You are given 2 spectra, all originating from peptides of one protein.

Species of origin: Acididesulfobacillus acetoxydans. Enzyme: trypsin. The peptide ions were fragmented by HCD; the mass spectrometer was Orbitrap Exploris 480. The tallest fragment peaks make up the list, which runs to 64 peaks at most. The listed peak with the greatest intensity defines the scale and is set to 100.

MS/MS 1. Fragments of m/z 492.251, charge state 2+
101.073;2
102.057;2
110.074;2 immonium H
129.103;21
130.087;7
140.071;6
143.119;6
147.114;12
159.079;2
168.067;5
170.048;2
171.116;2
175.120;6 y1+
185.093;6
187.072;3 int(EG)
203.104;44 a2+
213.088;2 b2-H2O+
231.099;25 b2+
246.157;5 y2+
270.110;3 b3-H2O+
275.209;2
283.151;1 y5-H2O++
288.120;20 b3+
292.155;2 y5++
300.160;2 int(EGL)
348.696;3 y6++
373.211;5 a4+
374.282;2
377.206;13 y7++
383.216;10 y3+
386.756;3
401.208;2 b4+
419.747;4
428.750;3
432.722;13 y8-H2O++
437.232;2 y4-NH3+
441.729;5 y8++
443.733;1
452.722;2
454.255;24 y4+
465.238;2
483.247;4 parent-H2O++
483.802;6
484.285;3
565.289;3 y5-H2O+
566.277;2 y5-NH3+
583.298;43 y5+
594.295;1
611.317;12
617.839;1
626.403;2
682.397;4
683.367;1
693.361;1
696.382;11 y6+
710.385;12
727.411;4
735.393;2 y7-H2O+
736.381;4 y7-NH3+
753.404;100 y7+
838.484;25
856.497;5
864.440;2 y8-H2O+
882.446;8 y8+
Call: TEGLEAHAR
Est. probability: 0.99

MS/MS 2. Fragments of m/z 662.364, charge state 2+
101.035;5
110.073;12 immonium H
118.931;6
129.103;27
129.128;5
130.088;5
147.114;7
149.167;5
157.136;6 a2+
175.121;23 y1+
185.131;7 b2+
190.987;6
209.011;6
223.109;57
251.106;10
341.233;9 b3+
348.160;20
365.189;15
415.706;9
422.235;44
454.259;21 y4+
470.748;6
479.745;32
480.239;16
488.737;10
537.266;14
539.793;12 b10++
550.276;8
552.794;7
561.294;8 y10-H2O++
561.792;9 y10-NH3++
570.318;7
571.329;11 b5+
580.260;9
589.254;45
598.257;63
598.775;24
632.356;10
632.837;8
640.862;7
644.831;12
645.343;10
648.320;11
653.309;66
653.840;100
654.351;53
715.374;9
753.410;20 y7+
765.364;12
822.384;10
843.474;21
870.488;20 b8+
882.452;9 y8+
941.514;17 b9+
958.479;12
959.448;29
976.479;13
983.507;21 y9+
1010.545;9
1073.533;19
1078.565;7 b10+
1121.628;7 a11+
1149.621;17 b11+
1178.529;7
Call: LARTEGLEAHAR
Est. probability: 0.99

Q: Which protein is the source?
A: Histidinol dehydrogenase (hisD, A0A8S0X6C4).

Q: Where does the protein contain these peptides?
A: LARTEGLEAHAR (407-418), TEGLEAHAR (410-418).

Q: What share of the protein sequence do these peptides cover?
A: covered=12; length=463 residues; coverage=3%